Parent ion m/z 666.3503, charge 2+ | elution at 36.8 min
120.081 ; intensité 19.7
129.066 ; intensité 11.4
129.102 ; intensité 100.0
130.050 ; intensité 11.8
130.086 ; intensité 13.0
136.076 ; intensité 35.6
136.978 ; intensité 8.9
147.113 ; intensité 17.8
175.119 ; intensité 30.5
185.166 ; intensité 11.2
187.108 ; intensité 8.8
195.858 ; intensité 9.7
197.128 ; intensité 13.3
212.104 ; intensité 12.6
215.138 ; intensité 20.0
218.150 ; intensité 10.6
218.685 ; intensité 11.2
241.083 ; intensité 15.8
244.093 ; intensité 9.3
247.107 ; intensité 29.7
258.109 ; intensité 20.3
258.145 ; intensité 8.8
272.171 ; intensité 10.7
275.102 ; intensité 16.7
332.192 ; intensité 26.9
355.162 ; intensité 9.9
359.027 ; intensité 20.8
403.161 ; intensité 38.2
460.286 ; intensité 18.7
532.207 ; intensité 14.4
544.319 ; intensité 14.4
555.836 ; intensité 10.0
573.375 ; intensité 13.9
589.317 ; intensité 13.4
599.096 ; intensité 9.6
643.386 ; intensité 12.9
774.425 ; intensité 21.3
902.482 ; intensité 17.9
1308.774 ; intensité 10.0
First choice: [Gln->pyro-Glu]-QYQEQVLKNAK, probability 0.50 or [Gln->pyro-Glu]-QYQEQVIKNAK, probability 0.50
Peak assignments for the leading candidate:
  129.102 y_1-H2O
  130.086 y_1-NH3
  136.076 imm(Y)
  147.113 y_1
  218.150 y_2
  247.107 a_2
  275.102 b_2
  332.192 y_3
  403.161 b_3
  460.286 y_4
  532.207 b_4
  573.375 y_5

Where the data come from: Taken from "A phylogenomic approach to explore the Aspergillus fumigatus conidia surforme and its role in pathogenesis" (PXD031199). The sample: material: conidial surface peptides (trypsin shaving); medium: potato dextrose agar. Enzymatic digestion was performed using trypsin. Which instrument? Q Exactive HF.